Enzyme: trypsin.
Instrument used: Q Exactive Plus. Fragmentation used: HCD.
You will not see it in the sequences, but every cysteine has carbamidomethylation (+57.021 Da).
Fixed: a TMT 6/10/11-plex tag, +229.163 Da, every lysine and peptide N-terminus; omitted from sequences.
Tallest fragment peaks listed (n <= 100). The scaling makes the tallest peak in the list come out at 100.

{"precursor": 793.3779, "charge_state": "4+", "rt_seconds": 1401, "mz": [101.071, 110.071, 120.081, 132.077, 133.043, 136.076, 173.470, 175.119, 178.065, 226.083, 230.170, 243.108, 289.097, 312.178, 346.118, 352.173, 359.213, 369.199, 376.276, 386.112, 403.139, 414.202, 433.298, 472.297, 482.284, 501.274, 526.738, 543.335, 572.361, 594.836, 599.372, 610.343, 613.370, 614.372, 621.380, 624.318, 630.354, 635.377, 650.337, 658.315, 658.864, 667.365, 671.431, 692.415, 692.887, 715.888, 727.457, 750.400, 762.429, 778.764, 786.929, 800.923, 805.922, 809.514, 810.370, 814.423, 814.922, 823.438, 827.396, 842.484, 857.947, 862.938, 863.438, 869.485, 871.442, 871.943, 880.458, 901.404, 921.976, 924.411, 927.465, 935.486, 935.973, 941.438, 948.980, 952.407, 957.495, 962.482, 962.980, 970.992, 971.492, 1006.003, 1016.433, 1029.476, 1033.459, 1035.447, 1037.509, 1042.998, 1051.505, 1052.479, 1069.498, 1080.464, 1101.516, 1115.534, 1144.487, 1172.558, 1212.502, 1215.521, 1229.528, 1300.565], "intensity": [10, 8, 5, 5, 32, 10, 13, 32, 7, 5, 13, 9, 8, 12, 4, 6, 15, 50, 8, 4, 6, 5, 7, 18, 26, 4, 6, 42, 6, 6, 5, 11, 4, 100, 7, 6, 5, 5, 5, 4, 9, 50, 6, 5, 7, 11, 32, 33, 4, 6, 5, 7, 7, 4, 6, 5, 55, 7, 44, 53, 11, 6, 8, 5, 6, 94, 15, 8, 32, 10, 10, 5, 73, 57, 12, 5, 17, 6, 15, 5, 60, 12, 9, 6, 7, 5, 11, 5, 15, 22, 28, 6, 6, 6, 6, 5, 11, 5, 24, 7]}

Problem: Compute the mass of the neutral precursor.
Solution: From (m/z − 1.00728) × 4 we get 3169.482 Da.

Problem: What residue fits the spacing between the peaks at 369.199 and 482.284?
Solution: The gap is 113.085, which matches leucine or isoleucine (L/I), residue mass 113.084.

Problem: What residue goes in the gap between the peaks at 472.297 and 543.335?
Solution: Observed 71.038, residue mass 71.037, matched to alanine (A).

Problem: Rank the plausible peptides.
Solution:
1. ELAALN[Deamidated]GTLRDDENQACQNCGQIGHR (prob. 98%)

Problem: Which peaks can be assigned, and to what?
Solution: 101.071 [immonium Q]; 110.071 [immonium H]; 133.043 [immonium C(cam)]; 175.119 [y1]; 230.170 [cleaved tag]; 243.108 [int NQ]; 289.097 [int CQ]; 312.178 [y2]; 346.118 [int CGQ]; 352.173 [y3-NH3]; 359.213 [b1]; 369.199 [y3]; 403.139 [int CQN]; 414.202 [y7++]; 472.297 [b2]; 482.284 [y4]; 526.738 [y9-NH3++]; 543.335 [b3]; 610.343 [y5]; 614.372 [b4]; 635.377 [b10++]; 650.337 [y6-NH3]; 667.365 [y6]; 692.887 [b11++]; 727.457 [b5]; 750.400 [b12++]; 805.922 [b13-H2O++]; 810.370 [y7-NH3]; 814.922 [b13++]; 827.396 [y7]; 842.484 [b6]; 862.938 [b14-H2O++]; 863.438 [b14-NH3++]; 871.943 [b14++]; 924.411 [y8-NH3]; 927.465 [b15-NH3++]; 935.973 [b15++]; 941.438 [y8]; 962.482 [b16-H2O++]; 962.980 [b16-NH3++]; 971.492 [b16++]; 1042.998 [b17-NH3++]; 1051.505 [b17++]; 1052.479 [y9-NH3]; 1069.498 [y9]; 1115.534 [b18++]; 1172.558 [b19++]; 1212.502 [y10-NH3]; 1229.528 [y10]; 1300.565 [y11]

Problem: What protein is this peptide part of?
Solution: Branchpoint-bridging protein (CTHT_0068240, G0SH06, Chaetomium thermophilum), residues 290 to 315.

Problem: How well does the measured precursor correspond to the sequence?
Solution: Calc. m/z 793.3781, error -0.2 ppm.

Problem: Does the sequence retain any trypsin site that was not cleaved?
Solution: The chain stayed uncut after R10, which makes 1.